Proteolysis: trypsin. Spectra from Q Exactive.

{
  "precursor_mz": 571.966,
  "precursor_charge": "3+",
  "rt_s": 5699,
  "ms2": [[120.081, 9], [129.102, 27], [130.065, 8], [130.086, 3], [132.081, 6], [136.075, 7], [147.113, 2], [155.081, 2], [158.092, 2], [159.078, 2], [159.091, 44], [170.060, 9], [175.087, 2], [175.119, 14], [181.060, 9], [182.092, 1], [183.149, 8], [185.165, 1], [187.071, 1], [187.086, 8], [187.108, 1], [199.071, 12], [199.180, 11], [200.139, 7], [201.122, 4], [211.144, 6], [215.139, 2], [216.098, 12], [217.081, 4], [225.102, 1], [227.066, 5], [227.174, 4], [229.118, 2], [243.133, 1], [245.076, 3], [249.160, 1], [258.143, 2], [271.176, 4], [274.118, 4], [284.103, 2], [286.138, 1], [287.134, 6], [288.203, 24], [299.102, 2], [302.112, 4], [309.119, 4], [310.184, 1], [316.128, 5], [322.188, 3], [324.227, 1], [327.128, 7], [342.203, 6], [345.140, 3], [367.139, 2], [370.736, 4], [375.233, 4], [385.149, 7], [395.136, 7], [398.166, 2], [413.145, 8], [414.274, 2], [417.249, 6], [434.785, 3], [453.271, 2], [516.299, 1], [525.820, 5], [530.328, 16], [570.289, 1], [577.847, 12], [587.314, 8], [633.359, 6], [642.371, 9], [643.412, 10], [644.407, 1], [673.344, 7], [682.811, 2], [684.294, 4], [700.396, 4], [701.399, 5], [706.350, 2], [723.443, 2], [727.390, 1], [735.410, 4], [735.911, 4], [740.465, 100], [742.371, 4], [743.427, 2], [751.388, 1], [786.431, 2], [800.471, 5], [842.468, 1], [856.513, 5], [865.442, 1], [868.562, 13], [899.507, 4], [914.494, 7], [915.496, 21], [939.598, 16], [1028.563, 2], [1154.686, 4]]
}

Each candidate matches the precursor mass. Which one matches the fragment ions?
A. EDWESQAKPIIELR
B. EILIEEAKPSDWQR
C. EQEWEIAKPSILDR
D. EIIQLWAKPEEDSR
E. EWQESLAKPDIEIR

(A)

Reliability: 0.99
Peaks accounted for:
158.092,y1-NH3
159.091,imm W
175.119,y1
183.149,internal PI-CO
200.139,internal AK
211.144,internal PI
215.139,internal IE-CO
216.098,internal SQ
217.081,a2
227.066,b2-H2O
243.133,internal IE
245.076,b2
271.176,y2-NH3
274.118,internal DW-CO
287.134,internal SQA
288.203,y2
302.112,internal DW
316.128,internal WE
324.227,internal PII
327.128,internal ESQ-H2O
345.140,internal ESQ
370.736,y6++
413.145,b3-H2O
417.249,y3
434.785,y7++
453.271,internal PIIE
525.820,y9-NH3++
530.328,y4
577.847,y10++
633.359,y11-H2O++
642.371,y11++
643.412,y5
723.443,y6-NH3
735.410,y12++
735.911,y12++ iso1
740.465,y6
868.562,y7
939.598,y8
1154.686,y10
Apparently also in the isolation window: IIDVIPDSIR [z=2] - b2 227.174, b3 342.203, y3 375.233, y5 587.314, y6 700.396, y8 914.494